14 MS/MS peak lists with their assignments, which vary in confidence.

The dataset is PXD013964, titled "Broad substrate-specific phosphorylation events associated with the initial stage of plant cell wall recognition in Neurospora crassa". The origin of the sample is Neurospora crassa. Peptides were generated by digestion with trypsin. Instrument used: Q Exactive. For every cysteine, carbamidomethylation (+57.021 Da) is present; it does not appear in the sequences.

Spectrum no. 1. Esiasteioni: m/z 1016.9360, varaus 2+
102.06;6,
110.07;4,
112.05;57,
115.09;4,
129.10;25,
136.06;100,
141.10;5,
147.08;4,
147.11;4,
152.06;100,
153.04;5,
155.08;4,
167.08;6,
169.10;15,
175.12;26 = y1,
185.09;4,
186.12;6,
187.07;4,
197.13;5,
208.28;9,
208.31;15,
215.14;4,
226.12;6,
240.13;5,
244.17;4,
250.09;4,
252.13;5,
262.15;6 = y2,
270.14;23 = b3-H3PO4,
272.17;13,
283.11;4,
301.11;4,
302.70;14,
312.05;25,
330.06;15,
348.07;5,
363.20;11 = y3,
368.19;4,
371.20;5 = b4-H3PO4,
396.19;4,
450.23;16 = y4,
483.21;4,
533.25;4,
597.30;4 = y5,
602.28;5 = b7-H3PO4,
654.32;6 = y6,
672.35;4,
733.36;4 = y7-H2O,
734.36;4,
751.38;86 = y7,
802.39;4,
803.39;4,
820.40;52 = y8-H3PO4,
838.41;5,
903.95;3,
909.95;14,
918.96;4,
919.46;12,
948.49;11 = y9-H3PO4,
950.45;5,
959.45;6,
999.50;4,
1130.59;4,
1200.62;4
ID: S(+79.97)SLTSGSSSIKS(+79.97)PGFSTSR
How sure: 30%
Other contenders: SSLT(+79.97)SGSSSIKS(+79.97)PGFSTSR (15%); SS(+79.97)LTSGSSSIKS(+79.97)PGFSTSR (15%); SSLTSGSSS(+79.97)IKS(+79.97)PGFSTSR (10%); another sequence or form (30%)
Neutral mass: 2031.857 Da

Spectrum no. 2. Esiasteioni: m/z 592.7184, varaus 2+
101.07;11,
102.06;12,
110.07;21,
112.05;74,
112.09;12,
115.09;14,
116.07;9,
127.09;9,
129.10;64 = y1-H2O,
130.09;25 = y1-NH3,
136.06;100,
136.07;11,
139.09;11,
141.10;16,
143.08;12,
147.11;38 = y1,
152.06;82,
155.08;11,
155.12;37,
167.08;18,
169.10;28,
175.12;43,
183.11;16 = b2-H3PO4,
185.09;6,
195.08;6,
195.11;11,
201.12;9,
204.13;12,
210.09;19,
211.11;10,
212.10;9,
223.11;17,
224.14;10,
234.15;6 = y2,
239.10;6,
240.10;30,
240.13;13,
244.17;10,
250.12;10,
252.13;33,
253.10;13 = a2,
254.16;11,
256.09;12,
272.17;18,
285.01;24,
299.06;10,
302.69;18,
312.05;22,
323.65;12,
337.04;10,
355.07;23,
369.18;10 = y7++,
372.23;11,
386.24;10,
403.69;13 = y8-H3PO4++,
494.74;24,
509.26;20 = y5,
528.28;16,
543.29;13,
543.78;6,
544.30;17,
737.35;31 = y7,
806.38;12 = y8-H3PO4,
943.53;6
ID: S(+79.97)LS(+79.97)PMSTSSK
How sure: 90%
Theoretical neutral mass: 1183.4233 Da | Matched intensity: 20% | Protein: Ulp1 protease (NCU00734, Q7SEE4) | Neutral mass: 1183.422 Da

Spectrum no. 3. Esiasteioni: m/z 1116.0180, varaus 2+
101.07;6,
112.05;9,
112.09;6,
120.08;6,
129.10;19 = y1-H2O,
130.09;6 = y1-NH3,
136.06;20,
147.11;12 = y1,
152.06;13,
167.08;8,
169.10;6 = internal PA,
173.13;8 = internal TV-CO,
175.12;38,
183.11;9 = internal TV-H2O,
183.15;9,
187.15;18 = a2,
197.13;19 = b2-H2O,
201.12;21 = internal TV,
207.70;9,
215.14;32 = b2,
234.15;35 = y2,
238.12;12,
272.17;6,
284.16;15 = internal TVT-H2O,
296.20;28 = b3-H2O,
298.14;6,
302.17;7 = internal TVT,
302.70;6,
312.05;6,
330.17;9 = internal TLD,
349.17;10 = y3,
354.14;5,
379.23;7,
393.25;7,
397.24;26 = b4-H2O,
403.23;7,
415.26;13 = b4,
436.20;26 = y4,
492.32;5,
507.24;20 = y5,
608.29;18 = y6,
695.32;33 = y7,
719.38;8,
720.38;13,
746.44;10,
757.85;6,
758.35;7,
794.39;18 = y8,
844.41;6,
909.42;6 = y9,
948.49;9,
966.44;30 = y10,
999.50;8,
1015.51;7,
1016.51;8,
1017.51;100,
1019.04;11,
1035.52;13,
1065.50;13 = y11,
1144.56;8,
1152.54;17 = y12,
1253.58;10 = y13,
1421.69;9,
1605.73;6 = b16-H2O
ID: LTVTLDS(+79.97)PATSVGDVSTASDSK
How sure: 99%
Theoretical neutral mass: 2230.0254 Da | Matched intensity: 54% | Protein: Protein sip-5 (sip-5, Q7S6X4) | Neutral mass: 2230.021 Da

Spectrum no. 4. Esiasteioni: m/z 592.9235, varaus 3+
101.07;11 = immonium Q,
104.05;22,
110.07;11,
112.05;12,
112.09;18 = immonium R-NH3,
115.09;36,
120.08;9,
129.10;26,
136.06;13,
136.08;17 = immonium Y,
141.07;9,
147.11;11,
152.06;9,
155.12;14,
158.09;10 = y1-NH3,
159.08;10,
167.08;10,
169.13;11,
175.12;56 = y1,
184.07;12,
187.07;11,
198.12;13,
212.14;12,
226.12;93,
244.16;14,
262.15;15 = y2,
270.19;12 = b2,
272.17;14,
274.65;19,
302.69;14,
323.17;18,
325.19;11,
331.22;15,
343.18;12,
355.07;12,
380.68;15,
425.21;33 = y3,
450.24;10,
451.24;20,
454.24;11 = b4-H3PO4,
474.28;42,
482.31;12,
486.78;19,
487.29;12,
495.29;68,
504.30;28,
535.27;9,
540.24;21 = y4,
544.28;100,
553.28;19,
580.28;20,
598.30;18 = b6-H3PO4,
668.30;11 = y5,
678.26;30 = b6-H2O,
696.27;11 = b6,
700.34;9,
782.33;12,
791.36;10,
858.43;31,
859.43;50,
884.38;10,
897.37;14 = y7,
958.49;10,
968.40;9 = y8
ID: RLS(+79.97)DGSIADNQDYSR
How sure: 95%
Theoretical neutral mass: 1775.7476 Da | Matched intensity: 23% | Protein: WSC-1 (wsc-1, V5IKT6) | Neutral mass: 1775.749 Da

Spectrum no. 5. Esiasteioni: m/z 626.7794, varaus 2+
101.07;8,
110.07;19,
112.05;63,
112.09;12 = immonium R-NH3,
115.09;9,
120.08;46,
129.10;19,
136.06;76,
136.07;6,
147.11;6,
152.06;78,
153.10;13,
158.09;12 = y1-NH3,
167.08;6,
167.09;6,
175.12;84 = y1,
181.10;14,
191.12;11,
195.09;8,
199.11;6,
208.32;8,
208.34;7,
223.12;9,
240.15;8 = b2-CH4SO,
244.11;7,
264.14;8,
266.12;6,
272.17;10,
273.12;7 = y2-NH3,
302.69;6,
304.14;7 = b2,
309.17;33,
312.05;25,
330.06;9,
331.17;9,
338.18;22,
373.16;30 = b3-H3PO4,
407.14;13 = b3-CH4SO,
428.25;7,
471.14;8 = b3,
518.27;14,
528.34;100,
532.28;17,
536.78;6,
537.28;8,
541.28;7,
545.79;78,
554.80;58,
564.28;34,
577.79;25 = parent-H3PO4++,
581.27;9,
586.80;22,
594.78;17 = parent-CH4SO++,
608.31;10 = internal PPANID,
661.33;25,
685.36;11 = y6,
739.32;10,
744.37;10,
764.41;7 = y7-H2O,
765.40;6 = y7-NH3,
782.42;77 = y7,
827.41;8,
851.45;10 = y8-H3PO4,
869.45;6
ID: M(+15.99)RS(+79.97)PPANIDR
How sure: 90%
Theoretical neutral mass: 1251.5431 Da | Matched intensity: 26% | Protein: Arsenite resistance protein Ars2 (NCU02800, Q7SEL2) | Neutral mass: 1251.544 Da

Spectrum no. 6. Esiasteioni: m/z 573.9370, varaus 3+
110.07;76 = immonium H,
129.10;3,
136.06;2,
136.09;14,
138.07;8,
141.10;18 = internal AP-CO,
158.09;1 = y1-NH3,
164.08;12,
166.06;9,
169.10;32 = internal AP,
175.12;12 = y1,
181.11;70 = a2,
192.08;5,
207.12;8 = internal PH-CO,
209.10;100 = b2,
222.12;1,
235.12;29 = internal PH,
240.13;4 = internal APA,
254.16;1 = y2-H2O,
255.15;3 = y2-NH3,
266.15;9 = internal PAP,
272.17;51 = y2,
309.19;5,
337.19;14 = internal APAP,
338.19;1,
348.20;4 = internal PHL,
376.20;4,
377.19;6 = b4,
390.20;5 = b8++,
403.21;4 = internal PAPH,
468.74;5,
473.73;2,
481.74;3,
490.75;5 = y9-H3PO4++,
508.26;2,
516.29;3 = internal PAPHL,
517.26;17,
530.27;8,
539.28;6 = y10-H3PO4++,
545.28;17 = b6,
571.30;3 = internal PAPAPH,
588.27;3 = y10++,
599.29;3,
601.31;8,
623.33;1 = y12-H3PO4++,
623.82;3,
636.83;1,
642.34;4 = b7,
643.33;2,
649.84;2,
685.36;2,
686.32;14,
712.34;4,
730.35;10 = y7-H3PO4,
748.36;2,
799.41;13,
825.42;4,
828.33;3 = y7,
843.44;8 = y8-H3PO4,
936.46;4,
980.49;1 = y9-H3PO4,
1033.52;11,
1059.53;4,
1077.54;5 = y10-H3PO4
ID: HAPAPAPHLSSNTS(+79.97)PR
How sure: 80%
Other contenders: HAPAPAPHLSS(+79.97)NTSPR (10%); HAPAPAPHLS(+79.97)SNTSPR (5%)
Protein: Bromodomain protein-3 (bdp-3, V5IPQ4) | Neutral mass: 1718.789 Da

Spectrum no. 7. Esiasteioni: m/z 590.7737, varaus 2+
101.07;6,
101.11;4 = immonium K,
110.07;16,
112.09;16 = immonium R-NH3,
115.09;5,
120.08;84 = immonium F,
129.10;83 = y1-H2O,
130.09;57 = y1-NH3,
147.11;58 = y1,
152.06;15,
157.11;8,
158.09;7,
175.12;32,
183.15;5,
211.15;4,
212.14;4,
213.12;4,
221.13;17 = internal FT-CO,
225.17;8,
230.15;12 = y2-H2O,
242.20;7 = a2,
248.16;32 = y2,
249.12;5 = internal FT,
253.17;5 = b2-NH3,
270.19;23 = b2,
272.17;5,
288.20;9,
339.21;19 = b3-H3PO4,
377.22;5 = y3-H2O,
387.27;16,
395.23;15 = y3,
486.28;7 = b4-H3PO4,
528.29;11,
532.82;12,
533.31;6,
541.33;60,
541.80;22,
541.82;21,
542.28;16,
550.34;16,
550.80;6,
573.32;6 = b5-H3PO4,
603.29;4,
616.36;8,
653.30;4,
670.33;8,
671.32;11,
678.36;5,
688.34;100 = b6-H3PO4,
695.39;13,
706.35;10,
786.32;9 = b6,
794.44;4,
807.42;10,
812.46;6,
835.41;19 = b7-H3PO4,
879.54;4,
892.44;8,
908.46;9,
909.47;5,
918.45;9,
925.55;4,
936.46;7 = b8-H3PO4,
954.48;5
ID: RLS(+79.97)FSDFTK
How sure: 85%
Other contenders: RLSFS(+79.97)DFTK (15%)
Theoretical neutral mass: 1179.5325 Da | Matched intensity: 57% | Protein: Uncharacterized protein (NCU04102, Q1K6V4) | Neutral mass: 1179.533 Da

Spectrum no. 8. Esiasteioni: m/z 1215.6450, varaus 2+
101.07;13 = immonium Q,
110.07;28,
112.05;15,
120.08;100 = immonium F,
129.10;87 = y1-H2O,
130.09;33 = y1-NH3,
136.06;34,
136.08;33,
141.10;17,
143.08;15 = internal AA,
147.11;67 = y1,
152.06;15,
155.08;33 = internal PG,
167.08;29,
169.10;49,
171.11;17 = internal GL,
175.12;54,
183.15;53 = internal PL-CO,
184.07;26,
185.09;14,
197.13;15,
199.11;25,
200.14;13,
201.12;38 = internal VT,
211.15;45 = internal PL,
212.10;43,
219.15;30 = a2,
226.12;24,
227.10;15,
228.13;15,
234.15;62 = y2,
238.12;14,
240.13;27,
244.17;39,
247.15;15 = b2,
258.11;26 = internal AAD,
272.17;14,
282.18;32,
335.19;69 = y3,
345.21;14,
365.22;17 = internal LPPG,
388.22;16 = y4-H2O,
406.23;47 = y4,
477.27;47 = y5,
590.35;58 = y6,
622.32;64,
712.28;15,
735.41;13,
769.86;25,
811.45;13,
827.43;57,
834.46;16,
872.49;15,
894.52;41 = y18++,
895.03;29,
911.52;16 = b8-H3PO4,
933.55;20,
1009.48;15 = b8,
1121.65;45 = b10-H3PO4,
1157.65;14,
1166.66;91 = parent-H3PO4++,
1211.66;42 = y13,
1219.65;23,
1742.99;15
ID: FVTQS(+79.97)PLRPLPPGLAADLAATSK
How sure: 60%
Other contenders: FVT(+79.97)QSPLRPLPPGLAADLAATSK (30%)
Protein: Nineteen complex-related protein 2-domain-containing protein (NCU09879, Q7S235) | Neutral mass: 2429.275 Da

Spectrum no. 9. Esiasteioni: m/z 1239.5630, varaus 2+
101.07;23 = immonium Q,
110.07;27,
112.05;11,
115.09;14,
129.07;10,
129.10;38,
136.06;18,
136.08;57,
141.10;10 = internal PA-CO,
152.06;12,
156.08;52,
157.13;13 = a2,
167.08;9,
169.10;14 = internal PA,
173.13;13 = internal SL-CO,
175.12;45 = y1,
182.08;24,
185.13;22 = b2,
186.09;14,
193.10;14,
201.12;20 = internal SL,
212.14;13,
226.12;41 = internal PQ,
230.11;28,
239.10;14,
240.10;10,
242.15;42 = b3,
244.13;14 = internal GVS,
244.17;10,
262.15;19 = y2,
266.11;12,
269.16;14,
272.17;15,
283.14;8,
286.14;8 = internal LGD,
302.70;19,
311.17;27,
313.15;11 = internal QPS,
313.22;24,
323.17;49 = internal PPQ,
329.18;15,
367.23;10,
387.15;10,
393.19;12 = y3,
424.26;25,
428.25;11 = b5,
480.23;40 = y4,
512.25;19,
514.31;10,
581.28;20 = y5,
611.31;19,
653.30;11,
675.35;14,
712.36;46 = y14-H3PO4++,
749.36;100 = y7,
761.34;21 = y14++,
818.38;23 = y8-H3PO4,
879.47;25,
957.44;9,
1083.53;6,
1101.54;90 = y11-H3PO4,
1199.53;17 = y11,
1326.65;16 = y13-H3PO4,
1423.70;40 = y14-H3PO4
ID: ALGVSLGDDEPPQPSVS(+79.97)PATSMSR
How sure: 98%
Theoretical neutral mass: 2477.1145 Da | Matched intensity: 54% | Protein: Myosin class II heavy chain (NCU09104, Q7SFP6) | Neutral mass: 2477.111 Da

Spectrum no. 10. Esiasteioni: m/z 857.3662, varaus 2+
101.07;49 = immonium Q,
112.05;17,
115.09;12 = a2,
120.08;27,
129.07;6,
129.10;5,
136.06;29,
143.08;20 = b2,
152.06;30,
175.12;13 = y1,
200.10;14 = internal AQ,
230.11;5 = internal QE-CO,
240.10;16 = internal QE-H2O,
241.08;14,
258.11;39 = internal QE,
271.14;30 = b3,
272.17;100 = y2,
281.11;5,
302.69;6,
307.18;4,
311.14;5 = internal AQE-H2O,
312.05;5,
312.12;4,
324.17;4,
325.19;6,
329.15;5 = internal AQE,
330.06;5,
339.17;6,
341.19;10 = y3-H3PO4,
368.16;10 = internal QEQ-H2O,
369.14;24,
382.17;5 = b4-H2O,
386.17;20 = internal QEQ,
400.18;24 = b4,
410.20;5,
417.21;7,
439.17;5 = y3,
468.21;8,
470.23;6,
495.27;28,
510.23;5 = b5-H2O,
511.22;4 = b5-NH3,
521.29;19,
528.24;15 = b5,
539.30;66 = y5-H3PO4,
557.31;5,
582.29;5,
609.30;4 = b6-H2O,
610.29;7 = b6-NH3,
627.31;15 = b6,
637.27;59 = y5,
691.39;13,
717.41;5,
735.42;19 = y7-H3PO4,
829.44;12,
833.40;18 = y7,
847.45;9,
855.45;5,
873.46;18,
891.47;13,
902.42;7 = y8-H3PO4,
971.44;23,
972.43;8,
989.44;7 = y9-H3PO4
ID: AAQEQVSS(+79.97)PVPTS(+79.97)PR
How sure: 90%
Other contenders: AAQEQVS(+79.97)SPVPTS(+79.97)PR (10%)
Theoretical neutral mass: 1712.7172 Da | Matched intensity: 61% | Protein: Putative zinc-finger domain-containing protein (NCU00550, V5IRF7) | Neutral mass: 1712.718 Da

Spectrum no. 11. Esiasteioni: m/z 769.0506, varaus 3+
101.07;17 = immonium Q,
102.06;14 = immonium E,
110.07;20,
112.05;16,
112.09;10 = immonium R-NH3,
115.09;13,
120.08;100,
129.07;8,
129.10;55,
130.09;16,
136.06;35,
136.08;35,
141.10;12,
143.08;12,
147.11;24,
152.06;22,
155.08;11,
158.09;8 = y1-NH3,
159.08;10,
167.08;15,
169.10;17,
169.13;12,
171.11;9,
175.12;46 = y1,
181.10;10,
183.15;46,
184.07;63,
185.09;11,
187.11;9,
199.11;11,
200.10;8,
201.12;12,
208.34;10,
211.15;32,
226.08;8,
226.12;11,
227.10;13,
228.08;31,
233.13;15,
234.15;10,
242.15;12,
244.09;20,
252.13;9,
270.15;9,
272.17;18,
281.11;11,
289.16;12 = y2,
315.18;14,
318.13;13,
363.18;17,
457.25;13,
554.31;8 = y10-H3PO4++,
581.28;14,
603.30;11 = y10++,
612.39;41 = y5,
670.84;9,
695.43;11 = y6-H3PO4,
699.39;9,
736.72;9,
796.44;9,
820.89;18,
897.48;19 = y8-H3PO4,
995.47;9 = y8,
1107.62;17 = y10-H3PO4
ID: GSSSEAQQIVLPLSDT(+79.97)PIINR
How sure: 85%
Other contenders: GSSSEAQQIVLPLS(+79.97)DTPIINR (5%)
Theoretical neutral mass: 2304.1363 Da | Matched intensity: 19% | Protein: Kinetochore protein mis13 (NCU01344, Q1K7T2) | Neutral mass: 2304.130 Da

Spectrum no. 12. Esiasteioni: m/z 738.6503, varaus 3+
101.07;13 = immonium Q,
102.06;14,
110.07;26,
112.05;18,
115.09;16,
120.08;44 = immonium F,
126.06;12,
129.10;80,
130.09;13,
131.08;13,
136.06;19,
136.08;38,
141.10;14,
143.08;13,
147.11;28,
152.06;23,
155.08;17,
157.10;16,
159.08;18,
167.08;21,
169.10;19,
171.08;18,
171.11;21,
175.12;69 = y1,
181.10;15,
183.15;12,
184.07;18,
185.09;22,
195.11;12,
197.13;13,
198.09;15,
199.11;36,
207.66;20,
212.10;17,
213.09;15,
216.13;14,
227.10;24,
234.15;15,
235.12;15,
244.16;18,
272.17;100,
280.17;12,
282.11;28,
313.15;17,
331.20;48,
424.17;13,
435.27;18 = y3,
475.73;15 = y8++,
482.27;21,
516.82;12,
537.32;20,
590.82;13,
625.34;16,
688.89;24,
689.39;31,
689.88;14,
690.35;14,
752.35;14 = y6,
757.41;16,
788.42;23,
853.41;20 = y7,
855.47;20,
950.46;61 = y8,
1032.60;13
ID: RATGT(+79.97)TSQS(+79.97)TLPTSDDLFR
How sure: 15%
Other contenders: RATGTTS(+79.97)QS(+79.97)TLPTSDDLFR (15%); RATGTT(+79.97)SQS(+79.97)TLPTSDDLFR (10%); RATGTTSQS(+79.97)T(+79.97)LPTSDDLFR (10%); another sequence or form (50%)
Neutral mass: 2212.929 Da

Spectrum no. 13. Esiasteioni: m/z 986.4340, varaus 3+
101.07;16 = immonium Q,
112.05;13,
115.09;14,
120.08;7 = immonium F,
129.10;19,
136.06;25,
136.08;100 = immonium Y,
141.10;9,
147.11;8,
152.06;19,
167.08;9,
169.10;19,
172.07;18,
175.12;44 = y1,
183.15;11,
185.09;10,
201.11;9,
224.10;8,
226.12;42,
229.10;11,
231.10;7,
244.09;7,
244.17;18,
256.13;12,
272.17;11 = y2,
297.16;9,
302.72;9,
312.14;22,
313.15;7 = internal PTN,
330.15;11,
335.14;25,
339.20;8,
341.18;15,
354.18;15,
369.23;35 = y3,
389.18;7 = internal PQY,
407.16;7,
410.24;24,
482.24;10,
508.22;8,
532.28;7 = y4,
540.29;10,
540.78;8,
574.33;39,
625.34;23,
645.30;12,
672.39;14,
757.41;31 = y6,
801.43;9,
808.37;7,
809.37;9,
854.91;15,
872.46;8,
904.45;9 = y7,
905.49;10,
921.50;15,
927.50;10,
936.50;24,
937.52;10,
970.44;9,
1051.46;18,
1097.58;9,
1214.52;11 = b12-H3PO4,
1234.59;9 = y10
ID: (+42.01)-MASEEGPSRSAS(+79.97)PTNVDNTFPQYPPR
How sure: 55%
Other contenders: (+42.01)-MASEEGPSRS(+79.97)ASPTNVDNTFPQYPPR (10%); (+42.01)-MASEEGPS(+79.97)RSASPTNVDNTFPQYPPR (10%); (+42.01)-MAS(+79.97)EEGPSRSASPTNVDNTFPQYPPR (10%); another sequence or form (15%)
Protein: Palmitoyltransferase erf2 (ptr-2, Q7SFL7) | Neutral mass: 2956.280 Da

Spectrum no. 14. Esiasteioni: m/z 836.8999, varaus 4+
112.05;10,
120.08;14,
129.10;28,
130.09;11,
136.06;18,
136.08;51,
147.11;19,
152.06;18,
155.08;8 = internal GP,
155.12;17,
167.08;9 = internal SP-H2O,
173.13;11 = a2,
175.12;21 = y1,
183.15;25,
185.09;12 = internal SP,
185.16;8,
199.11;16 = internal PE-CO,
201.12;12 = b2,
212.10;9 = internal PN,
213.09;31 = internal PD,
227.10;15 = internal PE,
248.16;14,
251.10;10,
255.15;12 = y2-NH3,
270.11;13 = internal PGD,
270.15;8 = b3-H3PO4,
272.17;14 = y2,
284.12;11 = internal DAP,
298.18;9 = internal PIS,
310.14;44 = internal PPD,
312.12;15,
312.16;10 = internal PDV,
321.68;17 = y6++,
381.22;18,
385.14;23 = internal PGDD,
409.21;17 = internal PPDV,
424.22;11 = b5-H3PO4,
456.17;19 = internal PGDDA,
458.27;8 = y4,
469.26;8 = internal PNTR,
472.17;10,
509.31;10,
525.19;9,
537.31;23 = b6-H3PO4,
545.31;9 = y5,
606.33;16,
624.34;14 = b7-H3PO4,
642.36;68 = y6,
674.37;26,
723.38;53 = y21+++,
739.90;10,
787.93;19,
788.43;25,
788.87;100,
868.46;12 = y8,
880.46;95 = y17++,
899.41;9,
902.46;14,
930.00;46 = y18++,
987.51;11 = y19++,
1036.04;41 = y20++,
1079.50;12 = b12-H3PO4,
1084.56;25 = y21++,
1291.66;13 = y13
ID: SIS(+79.97)GPISPGDDAPPDVPNTRPPAASPEPSSVPR
How sure: 45%
Other contenders: SISGPIS(+79.97)PGDDAPPDVPNTRPPAASPEPSSVPR (40%); S(+79.97)ISGPISPGDDAPPDVPNTRPPAASPEPSSVPR (10%)
Protein: Protein BZZ1 (NCU01161, Q1K869) | Neutral mass: 3343.570 Da